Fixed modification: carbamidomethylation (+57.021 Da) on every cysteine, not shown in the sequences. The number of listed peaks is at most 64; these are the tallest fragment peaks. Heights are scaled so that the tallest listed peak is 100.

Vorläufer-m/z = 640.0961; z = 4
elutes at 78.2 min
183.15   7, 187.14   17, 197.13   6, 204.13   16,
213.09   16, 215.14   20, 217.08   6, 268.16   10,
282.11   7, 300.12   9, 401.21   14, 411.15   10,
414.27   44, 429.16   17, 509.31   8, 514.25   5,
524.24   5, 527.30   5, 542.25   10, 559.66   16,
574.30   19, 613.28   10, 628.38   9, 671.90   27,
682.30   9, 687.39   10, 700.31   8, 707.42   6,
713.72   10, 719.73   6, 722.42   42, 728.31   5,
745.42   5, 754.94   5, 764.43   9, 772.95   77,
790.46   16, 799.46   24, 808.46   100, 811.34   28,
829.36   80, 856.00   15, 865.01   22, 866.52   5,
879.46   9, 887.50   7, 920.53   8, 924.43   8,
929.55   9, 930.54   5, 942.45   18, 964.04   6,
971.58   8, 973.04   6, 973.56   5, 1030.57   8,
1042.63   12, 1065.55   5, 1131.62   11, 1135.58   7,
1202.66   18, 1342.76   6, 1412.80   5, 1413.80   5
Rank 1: LTADPDSEIATTSLRVSLLCPLGK - 99%
Modified residues: only the fixed ones; Elemental formula: C110H189N29O38S; Precursor mass error: +3.3 ppm; Explained intensity: 79%; Cleavages seen: 17 of 23; From protein: E3 SUMO-protein ligase PIAS1 (PIAS1, O75925); Protein positions: 316-339; Species: Homo sapiens; Measured neutral mass: 2556.355 Da; Order not fixed by the main ion series: L1-T2, A3-D4, L14-V16, P21-L22, G23-K24
Fragment annotation: 808.46 y15^2; 829.36 b8; 772.95 y14^2; 414.27 y4; 722.42 y13^2; 811.34 b8-18; 671.90 y12^2; 799.46 y15-18^2; 865.01 y16^2; 215.14 b2; 574.30 y5; 942.45 b9; 187.14 a2; 429.16 internal PDSE; 204.13 y2; 213.09 internal DP; 856.00 y16-18^2; 401.21 b4; 268.16 b3-18; 613.28 b6; 542.25 internal PDSEI; 687.39 y6; 628.38 y11^2; 879.46 b17^2; 764.43 y14-17^2; 300.12 internal PDS; 682.30 b7-18; 1030.57 y19^2; 924.43 b9-18; 920.53 y17-18^2; 700.31 b7; 887.50 y8; 282.11 internal PDS-18; 973.04 y18^2; 217.08 internal SE; 964.04 y18-18^2; 719.73 y20^3; 197.13 b2-18

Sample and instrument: The sample was obtained from Homo sapiens. Digested with trypsin. Acquired with HCD fragmentation.